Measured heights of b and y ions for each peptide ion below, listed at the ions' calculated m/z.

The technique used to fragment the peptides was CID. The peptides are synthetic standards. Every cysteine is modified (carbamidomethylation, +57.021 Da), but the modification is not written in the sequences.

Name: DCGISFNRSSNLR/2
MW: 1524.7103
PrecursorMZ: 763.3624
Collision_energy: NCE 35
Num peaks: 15
276.065 1 b2
333.086 3 b3
489.278 2 y4
497.265 1 y8^2+
533.202 1 b5
540.781 1 y9^2+
576.310 4 y5
625.834 5 y11^2+
705.849 100 y12^2+
732.411 3 y6
950.415 1 b8
1037.447 1 b9
1124.479 1 b10
1238.522 2 b11
1351.606 3 b12

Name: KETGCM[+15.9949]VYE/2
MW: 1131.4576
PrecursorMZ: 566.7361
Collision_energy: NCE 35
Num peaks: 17
258.145 6 b2
311.124 31 y2
359.193 3 b3
362.144 1 b6^2+
410.192 4 y3
411.678 5 b7^2+
416.214 2 b4
493.210 69 b8^2+
557.228 100 y4
576.245 5 b5
717.258 2 y5
723.280 6 b6
774.280 4 y6
822.348 57 b7
875.327 22 y7
985.412 49 b8
1004.370 21 y8

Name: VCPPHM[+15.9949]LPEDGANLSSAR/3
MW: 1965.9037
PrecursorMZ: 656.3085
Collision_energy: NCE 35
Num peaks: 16
260.106 9 b2
420.220 6 y4
533.304 2 y5
558.768 6 y11^2+
596.760 1 b10^2+
647.347 7 y6
718.384 2 y7
757.357 2 y14^2+
774.353 4 b14^2+
775.406 3 y8
817.869 2 b15^2+
851.390 3 b7
854.410 100 y16^2+
890.433 2 y9
934.425 1 y17^2+
1116.528 1 y11

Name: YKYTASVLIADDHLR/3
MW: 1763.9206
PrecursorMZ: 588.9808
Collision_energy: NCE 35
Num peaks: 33
175.119 2 y1
213.135 2 y3^2+
270.648 3 y4^2+
288.203 3 y2
292.166 10 b2
328.162 2 y5^2+
363.680 2 y6^2+
407.211 1 b7^2+
420.222 5 y7^2+
425.262 4 y3
455.229 4 b3
463.753 3 b8^2+
476.764 3 y8^2+
520.295 2 b9^2+
526.298 3 y9^2+
540.289 7 y4
556.277 4 b4
605.333 5 y11^2+
613.327 1 b11^2+
627.314 3 b5
655.316 23 y5
670.840 1 b12^2+
714.346 3 b6
726.353 26 y6
737.388 100 y13^2+
739.370 3 b13^2+
795.912 2 b14^2+
801.436 4 y14^2+
813.414 5 b7
839.437 13 y7
926.498 8 b8
952.521 7 y8
1039.582 2 b9

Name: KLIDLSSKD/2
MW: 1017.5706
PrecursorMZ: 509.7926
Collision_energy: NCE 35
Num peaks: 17
242.186 26 b2
262.140 16 y2
349.172 21 y3
355.270 53 b3
389.203 5 y7^2+
436.204 58 y4
443.274 30 b8^2+
445.745 5 y8^2+
470.297 93 b4
549.288 100 y5
583.381 47 b5
664.315 60 y6
670.413 23 b6
757.445 44 b7
777.399 84 y7
885.540 5 b8
890.483 37 y8